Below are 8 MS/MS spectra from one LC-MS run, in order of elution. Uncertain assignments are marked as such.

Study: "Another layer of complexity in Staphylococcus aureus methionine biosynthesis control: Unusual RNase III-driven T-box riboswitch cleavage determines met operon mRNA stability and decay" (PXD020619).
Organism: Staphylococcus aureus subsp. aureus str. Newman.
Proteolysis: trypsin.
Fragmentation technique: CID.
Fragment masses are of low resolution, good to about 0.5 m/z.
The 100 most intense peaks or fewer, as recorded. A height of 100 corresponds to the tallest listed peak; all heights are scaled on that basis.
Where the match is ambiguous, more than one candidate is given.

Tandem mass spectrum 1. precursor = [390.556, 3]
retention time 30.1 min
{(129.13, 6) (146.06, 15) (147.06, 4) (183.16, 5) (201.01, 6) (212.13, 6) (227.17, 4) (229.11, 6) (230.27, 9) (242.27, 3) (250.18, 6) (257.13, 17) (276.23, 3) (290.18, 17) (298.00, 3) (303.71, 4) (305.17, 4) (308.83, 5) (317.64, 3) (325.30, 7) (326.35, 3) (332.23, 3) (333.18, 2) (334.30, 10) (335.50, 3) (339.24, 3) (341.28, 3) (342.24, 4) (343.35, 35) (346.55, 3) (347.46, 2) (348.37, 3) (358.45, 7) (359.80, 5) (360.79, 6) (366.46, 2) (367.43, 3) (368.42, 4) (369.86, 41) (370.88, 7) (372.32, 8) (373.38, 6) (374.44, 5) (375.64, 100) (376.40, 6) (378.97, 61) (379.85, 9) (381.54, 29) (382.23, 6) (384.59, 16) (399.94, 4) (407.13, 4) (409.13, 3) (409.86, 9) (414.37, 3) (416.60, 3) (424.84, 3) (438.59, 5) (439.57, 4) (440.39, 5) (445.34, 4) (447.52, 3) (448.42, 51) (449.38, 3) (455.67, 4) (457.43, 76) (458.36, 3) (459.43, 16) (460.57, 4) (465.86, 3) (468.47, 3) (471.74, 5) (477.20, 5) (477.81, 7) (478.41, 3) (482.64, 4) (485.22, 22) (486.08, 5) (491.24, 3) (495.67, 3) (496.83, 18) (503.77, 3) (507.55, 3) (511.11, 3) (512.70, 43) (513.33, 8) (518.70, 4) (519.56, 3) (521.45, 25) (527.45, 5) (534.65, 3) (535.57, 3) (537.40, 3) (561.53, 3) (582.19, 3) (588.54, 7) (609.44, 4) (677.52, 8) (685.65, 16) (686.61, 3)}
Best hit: [Carbamidomethyl]-AQEVPEAIKK - 0.85
Measured neutral mass: 1168.646 Da
Peak assignments: 459.43 -> y4; 230.27 -> y4^2; 685.65 -> y6 +PE; 343.35 -> y6^2; 457.43 -> y8^2 +EV; 521.45 -> y9^2 +Q; 257.13 -> b2 +[Carbamidomethyl]-AQ; 485.22 -> b4 +EV; 448.42 -> b8^2; 512.70 -> b9^2 +K; 334.30 -> y6-18^2; 460.57 -> y4 isotope; 486.08 -> b4 isotope; 686.61 -> y6 isotope

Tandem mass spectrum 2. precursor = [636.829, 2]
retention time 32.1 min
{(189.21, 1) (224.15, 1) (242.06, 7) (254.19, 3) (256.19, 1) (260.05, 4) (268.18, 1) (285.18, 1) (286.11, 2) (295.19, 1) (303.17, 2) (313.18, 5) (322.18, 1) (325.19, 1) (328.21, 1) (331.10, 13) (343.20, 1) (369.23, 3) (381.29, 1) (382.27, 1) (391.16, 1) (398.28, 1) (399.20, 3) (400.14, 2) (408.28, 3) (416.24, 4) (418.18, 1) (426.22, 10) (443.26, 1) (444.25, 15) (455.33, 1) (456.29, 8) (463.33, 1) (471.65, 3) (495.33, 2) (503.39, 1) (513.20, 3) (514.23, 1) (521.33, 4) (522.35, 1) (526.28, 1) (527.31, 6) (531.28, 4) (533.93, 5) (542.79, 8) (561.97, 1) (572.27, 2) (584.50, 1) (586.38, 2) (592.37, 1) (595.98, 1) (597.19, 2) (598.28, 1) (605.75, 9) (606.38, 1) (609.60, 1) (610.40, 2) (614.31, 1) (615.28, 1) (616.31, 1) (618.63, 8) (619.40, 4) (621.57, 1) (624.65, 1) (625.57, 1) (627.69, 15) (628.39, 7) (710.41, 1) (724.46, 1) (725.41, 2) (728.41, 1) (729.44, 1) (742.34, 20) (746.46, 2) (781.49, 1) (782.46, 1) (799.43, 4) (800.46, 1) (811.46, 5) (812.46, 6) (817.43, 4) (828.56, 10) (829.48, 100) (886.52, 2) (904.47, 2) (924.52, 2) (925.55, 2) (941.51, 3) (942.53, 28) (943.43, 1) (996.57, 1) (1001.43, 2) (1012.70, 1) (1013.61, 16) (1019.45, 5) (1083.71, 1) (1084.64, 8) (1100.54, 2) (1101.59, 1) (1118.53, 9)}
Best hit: TSAAISNTASDVK[Label:13C(6)15N(2)] - 0.99
Measured neutral mass: 1271.643 Da
Peak assignments: 254.19 -> y2 +VK[Label:13C(6)15N(2)]; 369.23 -> y3 +D; 456.29 -> y4 +S; 527.31 -> y5 +A; 742.34 -> y7 +NT; 829.48 -> y8 +S; 942.53 -> y9 +I; 1013.61 -> y10 +A; 1084.64 -> y11 +A; 542.79 -> y11^2; 260.05 -> b3 +TSA; 331.10 -> b4 +A; 444.25 -> b5 +I; 531.28 -> b6 +S; 746.46 -> b8 +NT; 817.43 -> b9 +A; 1019.45 -> b11 +SD; 1118.53 -> b12 +V; 811.46 -> y8-18; 812.46 -> y8-17; 242.06 -> b3-18; 313.18 -> b4-18; 426.22 -> b5-18; 513.20 -> b6-18; 799.43 -> b9-18; 1100.54 -> b12-18; 303.17 -> a4; 416.24 -> a5; 627.69 -> parent-18^2; 943.43 -> y9 isotope

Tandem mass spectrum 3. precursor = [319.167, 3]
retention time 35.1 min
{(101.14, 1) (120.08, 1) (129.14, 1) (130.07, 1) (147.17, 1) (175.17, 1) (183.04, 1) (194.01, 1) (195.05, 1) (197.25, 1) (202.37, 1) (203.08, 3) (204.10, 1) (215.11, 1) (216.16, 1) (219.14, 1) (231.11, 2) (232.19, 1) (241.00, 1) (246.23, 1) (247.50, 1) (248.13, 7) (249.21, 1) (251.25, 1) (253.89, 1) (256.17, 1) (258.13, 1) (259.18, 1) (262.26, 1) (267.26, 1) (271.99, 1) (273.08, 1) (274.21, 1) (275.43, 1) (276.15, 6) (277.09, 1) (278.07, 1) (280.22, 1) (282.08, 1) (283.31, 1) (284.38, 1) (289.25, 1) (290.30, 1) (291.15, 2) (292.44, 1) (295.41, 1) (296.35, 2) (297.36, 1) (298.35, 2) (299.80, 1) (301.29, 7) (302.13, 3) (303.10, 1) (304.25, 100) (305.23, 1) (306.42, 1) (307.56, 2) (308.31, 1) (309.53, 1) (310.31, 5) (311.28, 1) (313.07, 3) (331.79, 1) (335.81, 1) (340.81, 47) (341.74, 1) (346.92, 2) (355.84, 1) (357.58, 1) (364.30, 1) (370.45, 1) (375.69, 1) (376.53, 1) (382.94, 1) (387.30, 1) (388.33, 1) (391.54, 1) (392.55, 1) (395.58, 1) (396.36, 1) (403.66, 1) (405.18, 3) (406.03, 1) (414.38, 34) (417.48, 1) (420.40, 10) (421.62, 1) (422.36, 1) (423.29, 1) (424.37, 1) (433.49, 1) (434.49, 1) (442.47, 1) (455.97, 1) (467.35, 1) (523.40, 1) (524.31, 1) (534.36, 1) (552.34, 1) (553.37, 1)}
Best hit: [Carbamidomethyl]-AFFKEEK - 0.85
Measured neutral mass: 954.479 Da
Peak assignments: 203.08 -> y3^2 +EEK; 414.38 -> y6^2 +FFK; 248.13 -> a2; 340.81 -> y5^2 or b5^2

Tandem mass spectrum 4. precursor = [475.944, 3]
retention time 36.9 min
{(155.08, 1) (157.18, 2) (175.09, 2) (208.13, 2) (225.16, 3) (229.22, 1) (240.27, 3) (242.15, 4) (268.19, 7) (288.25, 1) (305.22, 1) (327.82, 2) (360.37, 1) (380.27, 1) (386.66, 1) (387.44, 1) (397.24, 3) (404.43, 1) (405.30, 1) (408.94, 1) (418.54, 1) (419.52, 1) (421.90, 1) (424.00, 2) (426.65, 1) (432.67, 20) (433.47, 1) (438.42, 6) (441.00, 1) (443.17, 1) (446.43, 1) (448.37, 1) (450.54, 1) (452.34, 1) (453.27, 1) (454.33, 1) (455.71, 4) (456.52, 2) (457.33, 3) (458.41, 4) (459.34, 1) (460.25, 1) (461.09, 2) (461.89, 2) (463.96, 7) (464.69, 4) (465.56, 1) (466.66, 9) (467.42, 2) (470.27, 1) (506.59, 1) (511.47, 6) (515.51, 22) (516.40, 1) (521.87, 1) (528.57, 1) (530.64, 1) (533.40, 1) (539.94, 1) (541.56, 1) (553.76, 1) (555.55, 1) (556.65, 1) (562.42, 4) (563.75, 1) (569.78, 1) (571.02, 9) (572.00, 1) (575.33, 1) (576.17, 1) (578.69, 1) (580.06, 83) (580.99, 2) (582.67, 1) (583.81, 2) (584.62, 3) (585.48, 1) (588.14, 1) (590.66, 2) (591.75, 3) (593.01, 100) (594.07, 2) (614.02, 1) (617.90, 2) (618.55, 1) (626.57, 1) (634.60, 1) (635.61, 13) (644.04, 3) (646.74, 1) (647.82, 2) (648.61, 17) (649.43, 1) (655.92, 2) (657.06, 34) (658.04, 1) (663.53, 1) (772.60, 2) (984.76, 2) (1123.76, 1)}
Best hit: [Delta:H(2)C(2)]-IQETRPLSATKR - 0.45
Measured neutral mass: 1424.810 Da
Peak assignments: 772.60 -> y7; 464.69 -> y8^2 +R; 515.51 -> y9^2 +T; 580.06 -> y10^2 +E; 644.04 -> y11^2 +Q; 268.19 -> b2 +[Delta:H(2)C(2)]-IQ; 397.24 -> b3 +E; 327.82 -> b5^2 +TR; 432.67 -> b7^2 +PL; 457.33 -> y4-18; 458.41 -> y4-17; 571.02 -> y10-18^2; 240.27 -> a2; 459.34 -> y4-17 isotope

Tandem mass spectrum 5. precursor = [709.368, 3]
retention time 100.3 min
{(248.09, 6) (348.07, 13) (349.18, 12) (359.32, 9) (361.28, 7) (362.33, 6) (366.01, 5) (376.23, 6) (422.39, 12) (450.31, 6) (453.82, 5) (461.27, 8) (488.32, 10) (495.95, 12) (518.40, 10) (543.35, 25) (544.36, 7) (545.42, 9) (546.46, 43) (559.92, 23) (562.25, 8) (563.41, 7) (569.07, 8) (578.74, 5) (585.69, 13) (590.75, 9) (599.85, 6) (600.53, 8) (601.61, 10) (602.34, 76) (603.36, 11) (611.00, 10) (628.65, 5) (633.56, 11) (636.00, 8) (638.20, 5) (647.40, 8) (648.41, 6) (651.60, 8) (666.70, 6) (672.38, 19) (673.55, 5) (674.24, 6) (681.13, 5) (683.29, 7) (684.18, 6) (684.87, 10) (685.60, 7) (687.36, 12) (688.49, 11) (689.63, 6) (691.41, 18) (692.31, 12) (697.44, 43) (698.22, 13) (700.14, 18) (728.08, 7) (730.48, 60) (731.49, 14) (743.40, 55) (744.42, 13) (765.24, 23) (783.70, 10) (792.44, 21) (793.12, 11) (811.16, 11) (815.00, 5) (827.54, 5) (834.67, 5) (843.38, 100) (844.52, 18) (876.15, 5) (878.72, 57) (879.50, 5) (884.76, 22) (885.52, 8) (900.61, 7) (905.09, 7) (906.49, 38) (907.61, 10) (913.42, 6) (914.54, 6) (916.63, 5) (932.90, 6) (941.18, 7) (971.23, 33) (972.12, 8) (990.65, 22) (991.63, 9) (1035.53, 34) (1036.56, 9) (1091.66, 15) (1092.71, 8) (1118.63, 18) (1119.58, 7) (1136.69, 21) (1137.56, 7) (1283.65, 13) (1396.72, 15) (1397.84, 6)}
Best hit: [Carbamidomethyl]-RITDEAYETFLKNEIAR - 0.50; else RITD[Carbamidomethyl]EAYETFLKNEIAR - 0.10
Measured neutral mass: 2125.082 Da
Peak assignments, taking the likeliest candidate: 359.32 -> y3 +IAR; 488.32 -> y4 +E; 602.34 -> y5 +N; 730.48 -> y6 +K; 843.38 -> y7 +L; 422.39 -> y7^2; 990.65 -> y8 +F; 495.95 -> y8^2; 1091.66 -> y9 +T; 546.46 -> y9^2; 611.00 -> y10^2 +E; 728.08 -> y12^2 +AY; 792.44 -> y13^2 +E; 900.61 -> y15^2 +TD; 543.35 -> b4; 672.38 -> b5 +E; 743.40 -> b6 +A; 906.49 -> b7 +Y; 453.82 -> b7^2; 1035.53 -> b8 +E; 518.40 -> b8^2; 1136.69 -> b9 +T; 569.07 -> b9^2; 1283.65 -> b10 +F; 1396.72 -> b11 +L; 884.76 -> b14^2 +KNE; 941.18 -> b15^2 +I; 651.60 -> b16^3 +A; 559.92 -> b9-18^2; 633.56 -> b10-18^2; 811.16 -> b13-18^2; 544.36 -> b4 isotope; 603.36 -> y5 isotope; 673.55 -> b5 isotope; 731.49 -> y6 isotope; 744.42 -> b6 isotope; 844.52 -> y7 isotope; 907.61 -> b7 isotope; 991.63 -> y8 isotope; 1036.56 -> b8 isotope; 1092.71 -> y9 isotope; 1137.56 -> b9 isotope; 1397.84 -> b11 isotope

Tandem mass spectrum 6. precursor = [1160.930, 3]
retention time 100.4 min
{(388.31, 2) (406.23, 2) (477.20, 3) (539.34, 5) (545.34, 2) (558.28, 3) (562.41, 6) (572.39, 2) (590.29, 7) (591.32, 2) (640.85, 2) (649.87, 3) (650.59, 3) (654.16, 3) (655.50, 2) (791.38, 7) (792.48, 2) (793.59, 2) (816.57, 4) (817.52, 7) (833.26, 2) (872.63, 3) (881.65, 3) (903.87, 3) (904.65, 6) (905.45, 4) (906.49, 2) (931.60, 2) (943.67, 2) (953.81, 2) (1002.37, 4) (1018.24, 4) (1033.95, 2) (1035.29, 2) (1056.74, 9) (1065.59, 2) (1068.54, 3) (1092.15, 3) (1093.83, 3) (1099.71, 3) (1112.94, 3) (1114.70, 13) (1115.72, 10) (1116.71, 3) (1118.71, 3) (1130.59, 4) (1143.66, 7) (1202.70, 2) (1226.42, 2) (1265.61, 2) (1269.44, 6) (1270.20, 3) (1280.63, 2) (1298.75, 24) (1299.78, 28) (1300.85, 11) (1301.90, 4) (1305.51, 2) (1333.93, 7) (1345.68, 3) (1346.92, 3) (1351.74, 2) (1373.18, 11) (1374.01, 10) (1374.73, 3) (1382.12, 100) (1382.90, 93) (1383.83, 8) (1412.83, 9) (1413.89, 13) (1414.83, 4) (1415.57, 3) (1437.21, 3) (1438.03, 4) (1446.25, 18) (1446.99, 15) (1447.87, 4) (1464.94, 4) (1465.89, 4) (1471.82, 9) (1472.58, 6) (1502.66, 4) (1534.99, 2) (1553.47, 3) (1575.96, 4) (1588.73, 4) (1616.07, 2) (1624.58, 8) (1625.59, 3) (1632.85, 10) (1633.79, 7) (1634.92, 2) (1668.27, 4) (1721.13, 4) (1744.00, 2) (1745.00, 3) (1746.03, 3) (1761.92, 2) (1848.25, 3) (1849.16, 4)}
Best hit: ALEYLKPGASITTTSSVQ[Deamidated]GYNPSPILHDYAASK - 0.45; else ALEYLKPGASITTTSSVQGYN[Deamidated]PSPILHDYAASK - 0.40
Measured neutral mass: 3479.768 Da
Peak assignments, taking the likeliest candidate: 539.34 -> y5; 791.38 -> y7 +HD; 904.65 -> y8 +L; 1114.70 -> y10 +PI; 1298.75 -> y12 +PS; 1412.83 -> y13 +N; 1632.85 -> y15 +GY; 1761.92 -> y16 +Q[Deamidated]; 881.65 -> y16^2; 1018.24 -> y19^2 +SSV; 1068.54 -> y20^2 +T; 1382.12 -> y27^2; 1446.25 -> y28^2 +K; 1056.74 -> y30^3 +YL; 477.20 -> b4; 590.29 -> b5 +L; 943.67 -> b9; 1143.66 -> b11 +SI; 1446.99 -> b14 +TTT; 1849.16 -> b18; 1092.15 -> b21^2 +GYN; 1471.82 -> b28^2; 1553.47 -> b29^2 +Y; 1373.18 -> y27-18^2; 591.32 -> b5 isotope; 792.48 -> y7 isotope; 1447.87 -> b14 isotope; 1633.79 -> y15 isotope

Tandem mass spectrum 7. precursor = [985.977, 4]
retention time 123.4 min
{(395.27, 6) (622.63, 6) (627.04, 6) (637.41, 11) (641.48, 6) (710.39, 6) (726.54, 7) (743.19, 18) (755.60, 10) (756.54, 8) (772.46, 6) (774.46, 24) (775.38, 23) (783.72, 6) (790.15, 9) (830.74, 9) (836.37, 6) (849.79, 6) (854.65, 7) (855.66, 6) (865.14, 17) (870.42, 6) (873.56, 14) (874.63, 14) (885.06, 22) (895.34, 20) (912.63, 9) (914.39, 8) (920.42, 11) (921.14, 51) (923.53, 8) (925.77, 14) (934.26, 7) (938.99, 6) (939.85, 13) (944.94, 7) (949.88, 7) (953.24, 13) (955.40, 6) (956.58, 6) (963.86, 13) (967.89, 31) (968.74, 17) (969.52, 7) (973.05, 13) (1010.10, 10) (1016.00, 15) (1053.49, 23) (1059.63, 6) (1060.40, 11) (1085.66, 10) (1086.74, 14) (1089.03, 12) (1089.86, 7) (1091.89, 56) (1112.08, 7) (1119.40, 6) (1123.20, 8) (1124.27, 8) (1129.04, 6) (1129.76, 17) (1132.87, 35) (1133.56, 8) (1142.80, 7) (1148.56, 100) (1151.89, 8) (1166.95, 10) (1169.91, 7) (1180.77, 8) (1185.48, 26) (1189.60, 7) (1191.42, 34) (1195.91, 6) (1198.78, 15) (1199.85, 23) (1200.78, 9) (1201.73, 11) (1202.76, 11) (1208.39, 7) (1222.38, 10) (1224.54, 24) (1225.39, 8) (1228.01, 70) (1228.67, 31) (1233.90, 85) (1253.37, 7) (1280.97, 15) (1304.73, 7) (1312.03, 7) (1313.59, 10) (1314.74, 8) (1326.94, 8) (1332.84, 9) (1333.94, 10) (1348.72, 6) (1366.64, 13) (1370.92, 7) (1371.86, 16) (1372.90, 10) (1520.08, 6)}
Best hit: IQQQGLDLQTYFQISGQDETQLREQMKDDAEQR picked at isotope +1 - 0.90
Measured neutral mass: 3939.879 Da (M+1 peak)
Peak assignments: 874.63 -> y14^2; 1060.40 -> y17^2 +QDE; 1089.03 -> y18^2 +G; 1132.87 -> y19^2 +S; 1253.37 -> y21^2 +QI; 885.06 -> y22^3 +F; 973.05 -> y24^3 +TY; 1053.49 -> y26^3 +LQ; 1091.89 -> y27^3 +D; 1148.56 -> y29^3 +GL; 1233.90 -> y31^3 +QQ; 1202.76 -> b21-18^2

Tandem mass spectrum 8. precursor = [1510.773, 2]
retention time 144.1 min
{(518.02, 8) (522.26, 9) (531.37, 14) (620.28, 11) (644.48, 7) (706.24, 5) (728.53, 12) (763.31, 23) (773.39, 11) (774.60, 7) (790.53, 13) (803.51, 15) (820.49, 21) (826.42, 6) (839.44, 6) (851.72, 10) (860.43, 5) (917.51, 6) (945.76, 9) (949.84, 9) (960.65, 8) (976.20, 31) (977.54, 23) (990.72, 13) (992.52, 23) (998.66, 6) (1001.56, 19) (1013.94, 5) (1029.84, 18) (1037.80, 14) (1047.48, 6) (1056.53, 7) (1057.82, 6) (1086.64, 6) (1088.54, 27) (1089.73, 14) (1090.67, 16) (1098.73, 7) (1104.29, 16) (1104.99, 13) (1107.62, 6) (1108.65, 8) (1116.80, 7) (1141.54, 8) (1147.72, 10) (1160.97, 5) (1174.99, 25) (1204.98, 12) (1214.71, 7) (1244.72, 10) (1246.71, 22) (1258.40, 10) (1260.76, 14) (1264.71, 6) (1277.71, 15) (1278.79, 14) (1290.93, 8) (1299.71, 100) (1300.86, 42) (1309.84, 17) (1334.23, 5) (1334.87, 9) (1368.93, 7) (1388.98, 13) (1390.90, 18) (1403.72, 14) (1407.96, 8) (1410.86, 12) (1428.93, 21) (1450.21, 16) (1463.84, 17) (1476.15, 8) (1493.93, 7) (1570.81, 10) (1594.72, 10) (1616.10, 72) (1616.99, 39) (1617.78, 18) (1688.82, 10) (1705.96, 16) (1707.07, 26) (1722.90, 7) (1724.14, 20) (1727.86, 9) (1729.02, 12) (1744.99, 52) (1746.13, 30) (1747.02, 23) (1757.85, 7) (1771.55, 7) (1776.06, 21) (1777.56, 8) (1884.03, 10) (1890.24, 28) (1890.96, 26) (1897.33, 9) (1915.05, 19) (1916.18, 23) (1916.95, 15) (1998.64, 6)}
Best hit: SGSIELSDAVFGIEPNNSVLFEAIN[Deamidated]LQR - 0.40; else SGSIELSDAVFGIEPNNSVLFEAINLQ[Deamidated]R - 0.15
Measured neutral mass: 3019.531 Da
Peak assignments, taking the likeliest candidate: 531.37 -> y4; 644.48 -> y5 +I; 1290.93 -> y11; 1616.10 -> y14 +PNN; 1744.99 -> y15 +E; 1915.05 -> y17 +GI; 1116.80 -> y20^2 +AVF; 860.43 -> b9; 826.42 -> y7-18; 1086.64 -> y9-18; 1088.54 -> b11-18; 1089.73 -> b11-18 isotope; 1746.13 -> y15 isotope; 1916.18 -> y17 isotope